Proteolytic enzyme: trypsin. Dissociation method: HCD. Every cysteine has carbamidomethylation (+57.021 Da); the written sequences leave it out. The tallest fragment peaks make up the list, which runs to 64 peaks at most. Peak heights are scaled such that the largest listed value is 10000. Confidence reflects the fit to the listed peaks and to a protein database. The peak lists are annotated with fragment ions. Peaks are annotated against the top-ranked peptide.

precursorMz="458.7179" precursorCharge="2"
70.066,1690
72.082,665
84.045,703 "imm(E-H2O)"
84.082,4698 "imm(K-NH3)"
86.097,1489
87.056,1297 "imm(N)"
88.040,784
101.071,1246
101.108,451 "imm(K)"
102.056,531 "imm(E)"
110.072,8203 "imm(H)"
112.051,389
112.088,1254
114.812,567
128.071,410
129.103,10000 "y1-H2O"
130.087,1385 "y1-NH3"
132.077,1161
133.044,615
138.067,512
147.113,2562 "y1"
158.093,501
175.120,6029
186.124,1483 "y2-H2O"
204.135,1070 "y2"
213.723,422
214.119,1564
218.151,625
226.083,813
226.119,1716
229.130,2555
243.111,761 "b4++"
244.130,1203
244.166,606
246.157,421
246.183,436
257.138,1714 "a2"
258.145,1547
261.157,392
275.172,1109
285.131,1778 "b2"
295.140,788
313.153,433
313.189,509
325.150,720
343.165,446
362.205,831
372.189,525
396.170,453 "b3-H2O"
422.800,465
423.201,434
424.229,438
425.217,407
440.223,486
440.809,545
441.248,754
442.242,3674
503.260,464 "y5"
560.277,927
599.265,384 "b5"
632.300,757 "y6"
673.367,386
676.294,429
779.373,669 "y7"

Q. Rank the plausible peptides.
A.
  HFEANNGK (0.99)